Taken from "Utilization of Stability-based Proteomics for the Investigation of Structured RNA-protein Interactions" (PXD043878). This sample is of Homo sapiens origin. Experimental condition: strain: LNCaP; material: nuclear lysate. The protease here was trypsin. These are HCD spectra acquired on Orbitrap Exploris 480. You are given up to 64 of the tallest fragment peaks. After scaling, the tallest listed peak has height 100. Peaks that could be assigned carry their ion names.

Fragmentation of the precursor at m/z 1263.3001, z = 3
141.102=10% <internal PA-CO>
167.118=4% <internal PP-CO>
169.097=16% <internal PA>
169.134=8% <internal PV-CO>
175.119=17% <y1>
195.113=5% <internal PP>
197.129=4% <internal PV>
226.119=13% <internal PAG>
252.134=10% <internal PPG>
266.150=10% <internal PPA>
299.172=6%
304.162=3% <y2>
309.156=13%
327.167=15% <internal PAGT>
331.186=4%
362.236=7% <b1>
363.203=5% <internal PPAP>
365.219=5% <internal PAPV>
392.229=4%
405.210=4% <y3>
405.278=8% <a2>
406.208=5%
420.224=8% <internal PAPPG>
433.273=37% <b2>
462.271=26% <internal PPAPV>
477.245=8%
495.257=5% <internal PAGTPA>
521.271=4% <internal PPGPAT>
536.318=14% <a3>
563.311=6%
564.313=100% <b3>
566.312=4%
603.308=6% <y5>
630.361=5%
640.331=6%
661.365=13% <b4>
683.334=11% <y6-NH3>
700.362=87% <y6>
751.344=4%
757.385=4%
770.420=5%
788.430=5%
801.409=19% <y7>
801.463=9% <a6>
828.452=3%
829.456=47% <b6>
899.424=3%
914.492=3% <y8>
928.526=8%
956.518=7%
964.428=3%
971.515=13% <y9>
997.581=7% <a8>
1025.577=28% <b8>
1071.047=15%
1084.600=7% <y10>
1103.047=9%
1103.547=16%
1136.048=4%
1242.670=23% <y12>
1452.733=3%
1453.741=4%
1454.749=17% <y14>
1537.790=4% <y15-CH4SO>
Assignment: [+304.2071]-GAMPPAPVPAGTPAPPGPATM[+15.9949]M[+15.9949]PDGTLGLTPPTTER (prob. 0.90)
Mods: a TMTpro tag on the N-terminus, oxidation on M21 and oxidation on M22
Calculated mass: 3786.8955 Da
Precursor error: -4.5 ppm
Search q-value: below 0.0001
From protein: Non-POU domain-containing octamer-binding protein (NONO, Q15233)